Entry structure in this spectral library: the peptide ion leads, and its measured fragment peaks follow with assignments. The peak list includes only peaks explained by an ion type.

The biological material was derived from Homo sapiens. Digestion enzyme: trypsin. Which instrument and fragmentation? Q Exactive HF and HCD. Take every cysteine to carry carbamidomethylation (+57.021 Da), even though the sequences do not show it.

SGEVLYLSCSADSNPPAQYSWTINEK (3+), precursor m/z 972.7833
129.102 <6> y1-H2O
130.086 <6> y1-NH3
136.076 <9> Y immonium
145.061 <13> b2
147.113 <11> y1
187.071 <6> int(GE)
213.160 <6> int(VL)
229.118 <10> int(EV)
244.093 <7> int(NE)
248.070 <10> int(SC)
249.159 <6> int(LY-CO)
258.145 <12> y2-H2O
266.150 <11> int(PPA)
274.103 <57> b3
276.155 <9> y2
277.155 <10> int(LY)
286.139 <9> int(GEV)
297.154 <10> int(PAQ)
345.177 <12> a4
355.161 <11> b4-H2O
373.172 <44> b4
390.198 <32> y3
394.208 <22> int(PPAQ)
434.134 <8> int(CSAD)
458.263 <9> a5
468.245 <11> b5-H2O
486.256 <24> b5
503.283 <14> y4
557.272 <9> int(PPAQY)
604.329 <24> y5
621.326 <7> a6
631.311 <9> b6-H2O
644.304 <7> int(PPAQYS)
649.320 <21> b6
668.830 <6> y11++
708.846 <6> y12-NH3++
717.357 <100> y12++
762.403 <13> b7
790.415 <13> y6
849.436 <4> b8
877.443 <24> y7
1040.507 <24> y8
1151.542 <6> y9-NH3
1168.562 <10> y9
1239.603 <11> y10
1336.655 <34> y11
1415.706 <5> y12-H2O
1416.691 <7> y12-NH3
1433.707 <57> y12
Match confidence: almost certain, 99%

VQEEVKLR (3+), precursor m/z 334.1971
158.093 <6> y1-NH3
175.120 <51> y1
200.141 <4> a2
201.124 <100> int(EV-CO)
208.654 <3> y3++
211.109 <4> b2-NH3
228.171 <8> int(VK)
229.119 <5> int(EV)
231.098 <19> int(EE-CO)
241.083 <13> int(EE-H2O)
258.188 <8> y4++
259.093 <11> int(EE)
271.177 <8> y2-NH3
288.204 <77> y2
313.704 <11> y5-H2O++
378.225 <21> y6-H2O++
387.231 <3> y6++
399.272 <9> y3-NH3
416.299 <68> y3
498.341 <7> y4-NH3
515.368 <47> y4
626.400 <2> y5-H2O
627.390 <2> y5-NH3
644.410 <18> y5
773.453 <6> y6
Match confidence: almost certain, 99%

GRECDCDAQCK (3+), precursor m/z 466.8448
129.103 <30> y1-H2O
133.044 <63> C(cam) immonium
147.113 <58> y1
197.104 <37> b2-NH3
214.131 <31> b2
290.116 <20> y2-NH3
307.142 <100> y2
343.174 <24> b3
418.179 <50> y3-NH3
506.242 <73> y4
618.232 <85> b5
621.263 <45> y5
893.294 <27> b7
Match confidence: almost certain, 99%